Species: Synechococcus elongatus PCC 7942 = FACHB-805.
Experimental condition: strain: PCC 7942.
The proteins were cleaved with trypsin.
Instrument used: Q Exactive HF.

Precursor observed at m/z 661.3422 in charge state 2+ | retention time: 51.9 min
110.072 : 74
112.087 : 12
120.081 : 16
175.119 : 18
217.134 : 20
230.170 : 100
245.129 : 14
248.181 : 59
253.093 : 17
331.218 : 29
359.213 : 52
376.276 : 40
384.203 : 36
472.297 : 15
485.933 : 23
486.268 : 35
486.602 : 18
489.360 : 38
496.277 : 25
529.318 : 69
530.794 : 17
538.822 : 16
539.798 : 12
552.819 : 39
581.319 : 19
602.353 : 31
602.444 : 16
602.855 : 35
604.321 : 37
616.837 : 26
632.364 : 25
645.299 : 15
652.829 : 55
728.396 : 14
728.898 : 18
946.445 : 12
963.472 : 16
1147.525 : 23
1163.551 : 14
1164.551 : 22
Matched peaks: cleaved tag 230.170, b3 529.318, precursor-NH3++ 652.829, b1 359.213, a1 331.218, b7++ 530.794, F immonium 120.081, y8 963.472, b2 472.297, y5-NH3 645.299, R-NH3 immonium 112.087, y8-NH3 946.445
Possible peptides:
- (tmt)-ELGMPFREN: secure
PTMs: a TMT 6/10/11-plex tag on the N-terminus
Calculated monoisotopic mass: 1320.6699 Da
Error: -0.0 ppm
Explained intensity: 35%
Measured neutral mass: 1320.670 Da